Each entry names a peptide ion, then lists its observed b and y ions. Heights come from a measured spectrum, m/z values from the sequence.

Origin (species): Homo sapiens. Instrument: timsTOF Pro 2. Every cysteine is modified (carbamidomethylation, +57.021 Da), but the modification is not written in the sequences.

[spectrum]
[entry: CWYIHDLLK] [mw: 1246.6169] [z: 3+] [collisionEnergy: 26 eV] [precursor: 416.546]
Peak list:
* 313.19 813 <y5²⁺>
* 347.12 411 <b2>
* 373.28 416 <y3>
* 438.18 631 <b6²⁺>
* 451.26 1000 <y7²⁺>
* 488.31 561 <y4>
* 510.18 706 <b3>
* 544.30 640 <y8²⁺>
* 623.26 346 <b4>
* 625.37 575 <y5>
* 738.45 313 <y6>
* 875.35 388 <b6>
* 901.51 472 <y7>

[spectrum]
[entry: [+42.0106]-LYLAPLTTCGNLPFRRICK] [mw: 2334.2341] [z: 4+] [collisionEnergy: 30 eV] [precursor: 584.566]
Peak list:
* 545.32 285 <y8²⁺>
* 630.85 671 <y10²⁺>
* 710.87 882 <y11²⁺>
* 732.43 258 <y5>
* 761.39 607 <y12²⁺>
* 811.92 869 <y13²⁺>
* 868.46 208 <y14²⁺>
* 916.98 1000 <y15²⁺>
* 952.50 450 <y16²⁺>
* 1009.05 151 <y17²⁺>
* 1090.58 225 <y18²⁺>

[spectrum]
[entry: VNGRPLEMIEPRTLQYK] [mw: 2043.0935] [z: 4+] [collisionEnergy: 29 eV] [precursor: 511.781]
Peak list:
* 310.18 500 <y2>
* 453.26 1000 <y7²⁺>
* 505.78 514 <b9²⁺>
* 517.79 817 <y8²⁺>
* 574.33 817 <y9²⁺>
* 637.38 771 <b6>
* 639.85 750 <y10²⁺>
* 652.37 824 <y5>
* 696.87 439 <b12²⁺>
* 704.37 88 <y11²⁺>
* 766.42 764 <b7>
* 803.94 480 <b14²⁺>
* 809.44 797 <y13²⁺>
* 887.49 358 <y14²⁺>
* 897.46 514 <b8>
* 905.52 223 <y7>
* 1034.56 318 <y8>
* 1147.65 344 <y9>

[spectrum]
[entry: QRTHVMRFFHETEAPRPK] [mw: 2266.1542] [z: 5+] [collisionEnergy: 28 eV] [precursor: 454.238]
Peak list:
* 244.17 659 <y2>
* 249.16 532 <y4²⁺>
* 285.17 549 <b2>
* 386.21 509 <b3>
* 399.73 353 <y7²⁺>
* 497.32 503 <y4>
* 523.27 538 <b4>
* 528.78 1000 <b8²⁺>
* 568.36 532 <y5>
* 602.31 763 <b9²⁺>
* 606.31 572 <y10²⁺>
* 622.34 670 <b5>
* 670.84 959 <b10²⁺>
* 697.40 428 <y6>
* 785.89 746 <b12²⁺>
* 798.45 387 <y7>
* 927.49 410 <y8>
* 1358.69 277 <y11>

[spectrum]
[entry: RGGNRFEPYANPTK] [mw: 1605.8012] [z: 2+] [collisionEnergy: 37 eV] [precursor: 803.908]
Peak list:
* 345.21 745 <y3>
* 459.26 1000 <y4>
* 790.41 868 <y7>
* 817.41 708 <b7>
* 1148.56 377 <b10>
* 1262.60 425 <b11>